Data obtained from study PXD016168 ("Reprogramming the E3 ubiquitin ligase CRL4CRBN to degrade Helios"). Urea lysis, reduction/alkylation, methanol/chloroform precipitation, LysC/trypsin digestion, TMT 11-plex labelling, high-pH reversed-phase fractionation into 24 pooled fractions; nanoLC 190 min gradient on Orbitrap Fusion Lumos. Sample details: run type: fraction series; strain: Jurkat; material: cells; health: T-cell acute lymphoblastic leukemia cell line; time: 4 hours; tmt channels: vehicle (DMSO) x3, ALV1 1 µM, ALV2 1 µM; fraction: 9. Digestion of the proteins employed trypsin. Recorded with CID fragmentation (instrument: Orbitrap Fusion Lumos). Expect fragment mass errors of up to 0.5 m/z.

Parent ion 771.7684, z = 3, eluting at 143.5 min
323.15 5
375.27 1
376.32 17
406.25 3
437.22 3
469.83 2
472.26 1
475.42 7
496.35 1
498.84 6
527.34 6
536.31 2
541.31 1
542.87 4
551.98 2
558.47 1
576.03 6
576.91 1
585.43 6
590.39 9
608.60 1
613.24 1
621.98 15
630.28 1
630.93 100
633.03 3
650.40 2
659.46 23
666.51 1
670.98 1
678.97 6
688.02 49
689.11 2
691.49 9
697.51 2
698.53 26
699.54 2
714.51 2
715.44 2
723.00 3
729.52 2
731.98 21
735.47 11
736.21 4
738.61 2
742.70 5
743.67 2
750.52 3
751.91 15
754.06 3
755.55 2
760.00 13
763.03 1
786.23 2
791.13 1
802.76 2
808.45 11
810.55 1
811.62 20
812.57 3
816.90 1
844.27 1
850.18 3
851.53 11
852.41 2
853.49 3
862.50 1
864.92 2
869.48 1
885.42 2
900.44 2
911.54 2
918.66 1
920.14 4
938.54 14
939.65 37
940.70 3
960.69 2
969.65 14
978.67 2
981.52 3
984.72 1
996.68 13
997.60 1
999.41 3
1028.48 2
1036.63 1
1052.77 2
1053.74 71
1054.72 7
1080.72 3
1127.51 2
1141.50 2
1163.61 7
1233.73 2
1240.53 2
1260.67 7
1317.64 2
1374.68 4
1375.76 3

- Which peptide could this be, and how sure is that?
  1. [TMT6plex]-ELLILQGGPPQSC[Carbamidomethyl]TDVK[TMT6plex], probability 99%

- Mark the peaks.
  y1 376.32 | y6++ 469.83 | y2 475.42 | b8++ 527.34 | b9++ 576.03 | b3 585.43 | y3 590.39 | y9-H2O++ 621.98 | y9++ 630.93 | y10-H2O++ 650.40 | y10++ 659.46 | y11++ 688.02 | y4 691.49 | b4 698.53 | b4 isotope 699.54 | b12-H2O++ 723.00 | b12++ 731.98 | y12++ 751.91 | y13++ 808.45 | b5 811.62 | b5 isotope 812.57 | y5 851.53 | y5 isotope 852.41 | b14-H2O++ 853.49 | b15++ 920.14 | y6 938.54 | b6 939.65 | b6 isotope 940.70 | b16-H2O++ 960.69 | b7 996.68 | b7 isotope 997.60 | b8 1053.74 | b8 isotope 1054.72 | y8 1163.61 | y9 1260.67 | y11 1374.68

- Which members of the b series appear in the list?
  b3, b4, b5, b6, b7, b8, b9, b12 and b15.

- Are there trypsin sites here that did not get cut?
  None were missed.

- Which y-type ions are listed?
  y1, y2, y3, y4, y5, y6, y8, y9, y10, y11, y12 and y13.